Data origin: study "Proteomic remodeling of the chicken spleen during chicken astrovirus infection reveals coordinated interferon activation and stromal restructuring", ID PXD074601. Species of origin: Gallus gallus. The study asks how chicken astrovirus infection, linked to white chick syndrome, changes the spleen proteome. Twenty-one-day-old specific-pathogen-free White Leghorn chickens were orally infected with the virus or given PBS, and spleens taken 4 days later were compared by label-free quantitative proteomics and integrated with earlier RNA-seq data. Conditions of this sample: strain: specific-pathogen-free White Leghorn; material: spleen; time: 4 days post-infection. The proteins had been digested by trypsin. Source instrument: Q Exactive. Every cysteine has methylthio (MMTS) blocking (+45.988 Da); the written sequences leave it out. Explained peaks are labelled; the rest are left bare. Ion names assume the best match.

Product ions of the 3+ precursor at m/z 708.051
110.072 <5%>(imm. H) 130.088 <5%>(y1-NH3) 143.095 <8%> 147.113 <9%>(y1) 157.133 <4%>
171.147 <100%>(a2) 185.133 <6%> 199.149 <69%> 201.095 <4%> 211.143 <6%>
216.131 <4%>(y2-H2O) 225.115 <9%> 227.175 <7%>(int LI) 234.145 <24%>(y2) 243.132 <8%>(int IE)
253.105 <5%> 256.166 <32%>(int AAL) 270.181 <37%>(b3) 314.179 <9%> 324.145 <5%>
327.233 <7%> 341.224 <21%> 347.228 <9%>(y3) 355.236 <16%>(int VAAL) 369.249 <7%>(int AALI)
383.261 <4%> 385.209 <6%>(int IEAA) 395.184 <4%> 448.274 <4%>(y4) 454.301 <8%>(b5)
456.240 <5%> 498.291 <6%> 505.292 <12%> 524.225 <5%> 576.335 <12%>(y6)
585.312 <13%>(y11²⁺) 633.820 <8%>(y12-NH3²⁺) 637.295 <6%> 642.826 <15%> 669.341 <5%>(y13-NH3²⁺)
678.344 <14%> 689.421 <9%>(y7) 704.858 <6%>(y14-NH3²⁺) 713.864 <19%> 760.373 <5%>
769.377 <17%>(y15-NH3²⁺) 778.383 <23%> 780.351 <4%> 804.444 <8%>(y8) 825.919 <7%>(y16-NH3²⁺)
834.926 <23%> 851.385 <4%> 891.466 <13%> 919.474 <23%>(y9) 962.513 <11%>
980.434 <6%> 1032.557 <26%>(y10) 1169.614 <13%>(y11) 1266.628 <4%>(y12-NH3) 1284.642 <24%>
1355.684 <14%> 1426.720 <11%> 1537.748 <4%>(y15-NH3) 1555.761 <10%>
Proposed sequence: VVAALIEAANHIDDIAGTLSK as its M+1 isotope - 90%
Elemental formula: C93H157N25O31
Intensity explained: 53%